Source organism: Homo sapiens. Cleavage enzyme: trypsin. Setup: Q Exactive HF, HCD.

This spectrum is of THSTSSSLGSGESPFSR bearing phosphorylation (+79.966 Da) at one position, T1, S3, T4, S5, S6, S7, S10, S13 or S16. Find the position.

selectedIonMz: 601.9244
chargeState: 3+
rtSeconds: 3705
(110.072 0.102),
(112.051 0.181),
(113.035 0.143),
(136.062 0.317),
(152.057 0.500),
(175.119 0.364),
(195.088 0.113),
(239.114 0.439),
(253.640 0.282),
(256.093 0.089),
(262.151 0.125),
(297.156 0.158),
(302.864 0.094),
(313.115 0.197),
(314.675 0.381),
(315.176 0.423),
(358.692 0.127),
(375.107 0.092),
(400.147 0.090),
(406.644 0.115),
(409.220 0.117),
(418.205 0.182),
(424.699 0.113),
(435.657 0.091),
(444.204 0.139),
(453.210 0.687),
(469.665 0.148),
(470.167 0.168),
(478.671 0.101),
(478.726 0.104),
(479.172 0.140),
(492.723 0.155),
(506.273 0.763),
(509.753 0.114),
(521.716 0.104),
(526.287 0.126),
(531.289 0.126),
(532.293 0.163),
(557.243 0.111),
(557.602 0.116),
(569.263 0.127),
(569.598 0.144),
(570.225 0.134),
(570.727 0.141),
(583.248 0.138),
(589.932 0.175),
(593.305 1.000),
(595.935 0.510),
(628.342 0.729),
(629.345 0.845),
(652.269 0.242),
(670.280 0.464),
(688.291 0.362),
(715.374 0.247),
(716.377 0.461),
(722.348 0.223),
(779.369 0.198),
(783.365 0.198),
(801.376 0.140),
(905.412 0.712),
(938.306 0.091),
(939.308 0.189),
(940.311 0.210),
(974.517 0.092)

S10 bears the modification, and the peptide is THSTSSSLGS(ph)GESPFSR. With the modification on S10 there is a fit to b(7) at 688.291 and b(8) at 801.376; with it on S7 there is not. Agreement with y(5) at 593.305, y(6) at 722.348 and y(7) at 779.369 is found for S10 but not for S13. The evidence from b(7) at 688.291 and b(8) at 801.376 fits S10 and not S6.

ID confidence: 0.99
Interpreted peaks: 175.119 is y(1) +R, 262.151 is y(2) +S, 409.220 is y(3) +F, 506.273 is y(4) +P, 253.640 is y(4)++, 593.305 is y(5) +S, 297.156 is y(5)++, 722.348 is y(6) +E, 779.369 is y(7) +G, 239.114 is b(2) +TH, 688.291 is b(7), 801.376 is b(8) +L, 424.699 is y(8)-H3PO4++, 905.412 is y(9)-H3PO4, 453.210 is y(9)-H3PO4++, 509.753 is y(10)-H3PO4++, 583.248 is b(6)-H2O, 670.280 is b(7)-H2O, 783.365 is b(8)-H2O, 492.723 is b(11)-H3PO4++, 557.243 is b(12)-H3PO4++, 569.263 is p-H3PO4+++, 110.072 is Imm-H, 569.598 is p-H3PO4+++ 13C